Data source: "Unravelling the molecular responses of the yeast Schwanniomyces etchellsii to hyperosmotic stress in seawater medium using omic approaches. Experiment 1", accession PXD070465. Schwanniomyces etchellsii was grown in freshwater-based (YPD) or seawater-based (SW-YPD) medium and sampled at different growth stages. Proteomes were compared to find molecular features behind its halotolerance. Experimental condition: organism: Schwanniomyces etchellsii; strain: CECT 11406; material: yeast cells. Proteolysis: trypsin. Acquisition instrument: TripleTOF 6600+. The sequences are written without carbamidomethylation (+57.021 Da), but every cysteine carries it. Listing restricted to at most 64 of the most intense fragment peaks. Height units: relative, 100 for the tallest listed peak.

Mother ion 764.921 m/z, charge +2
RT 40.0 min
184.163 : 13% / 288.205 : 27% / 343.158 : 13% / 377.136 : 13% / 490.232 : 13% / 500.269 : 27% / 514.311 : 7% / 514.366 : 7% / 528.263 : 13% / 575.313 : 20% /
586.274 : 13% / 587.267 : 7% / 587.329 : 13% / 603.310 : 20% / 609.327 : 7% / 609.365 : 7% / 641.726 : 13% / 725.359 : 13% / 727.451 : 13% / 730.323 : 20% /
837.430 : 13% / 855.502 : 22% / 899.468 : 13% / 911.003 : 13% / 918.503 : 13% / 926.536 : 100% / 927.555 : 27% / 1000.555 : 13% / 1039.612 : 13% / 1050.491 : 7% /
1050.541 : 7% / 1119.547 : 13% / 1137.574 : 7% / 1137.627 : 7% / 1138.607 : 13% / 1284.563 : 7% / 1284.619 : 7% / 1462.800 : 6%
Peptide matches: {"LFDNIAELLPDLR": "high, 90%"}
Modified residues: none; Molecular formula: C70H113N17O21; Calculated mass: 1527.8297 Da; Share of listed intensity explained: 36%; Cleavages seen: 4 of 12; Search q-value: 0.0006; Precursor neutral mass: 1527.827 Da; Order taken from the database: L1-N4, E7-D11, L12-R13
Interpreted peaks: y2 = 288.205, b4 = 490.232, b5 = 603.310, y7 = 855.502, b8-NH3 = 899.468, y8 = 926.536, y9 = 1039.612